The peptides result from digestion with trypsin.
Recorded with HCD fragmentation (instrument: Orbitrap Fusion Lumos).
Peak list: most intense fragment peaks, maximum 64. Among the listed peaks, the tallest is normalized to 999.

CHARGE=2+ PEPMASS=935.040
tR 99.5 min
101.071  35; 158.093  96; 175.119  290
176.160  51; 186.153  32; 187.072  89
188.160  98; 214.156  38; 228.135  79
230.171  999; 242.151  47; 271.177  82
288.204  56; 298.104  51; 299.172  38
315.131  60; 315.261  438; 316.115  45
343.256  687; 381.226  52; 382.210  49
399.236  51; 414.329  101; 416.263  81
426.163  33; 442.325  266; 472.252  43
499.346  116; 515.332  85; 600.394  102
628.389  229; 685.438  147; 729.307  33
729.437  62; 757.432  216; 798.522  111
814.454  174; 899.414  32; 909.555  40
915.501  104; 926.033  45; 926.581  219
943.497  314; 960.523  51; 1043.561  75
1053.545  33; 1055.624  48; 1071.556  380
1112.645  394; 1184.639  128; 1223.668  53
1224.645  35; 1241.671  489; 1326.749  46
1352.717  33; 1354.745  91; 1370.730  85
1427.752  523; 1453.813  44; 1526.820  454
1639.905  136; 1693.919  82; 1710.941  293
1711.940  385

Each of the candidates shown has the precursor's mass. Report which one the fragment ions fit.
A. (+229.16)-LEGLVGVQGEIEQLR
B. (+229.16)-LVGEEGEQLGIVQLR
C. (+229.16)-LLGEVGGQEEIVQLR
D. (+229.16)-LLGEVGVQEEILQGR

B, i.e. (+229.16)-LVGEEGEQLGIVQLR.

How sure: firm
Fragment matches: 101.071 is imm. Q; 158.093 is y1-NH3; 175.119 is y1; 187.072 is internal GE; 214.156 is internal QL-CO; 228.135 is internal VQ; 230.171 is whole tag; 242.151 is internal QL; 271.177 is y2-NH3; 288.204 is y2; 298.104 is internal GEE-H2O; 299.172 is internal QLG; 315.131 is internal GEQ; 315.261 is a1; 316.115 is internal GEE; 343.256 is b1; 399.236 is y3-NH3; 414.329 is a2; 416.263 is y3; 442.325 is b2; 499.346 is b3; 515.332 is y4; 600.394 is a4; 628.389 is b4; 685.438 is y6; 729.437 is a5; 757.432 is b5; 798.522 is y7; 814.454 is b6; 909.555 is y8-NH3; 915.501 is a7; 926.033 is parent-H2O++; 926.581 is y8; 943.497 is b7; 1043.561 is a8; 1053.545 is b8-H2O; 1055.624 is y9; 1071.556 is b8; 1112.645 is y10; 1184.639 is b9; 1224.645 is b10-NH3; 1241.671 is b10; 1326.749 is a11; 1352.717 is y12-H2O; 1354.745 is b11; 1370.730 is y12; 1427.752 is y13; 1453.813 is b12; 1526.820 is y14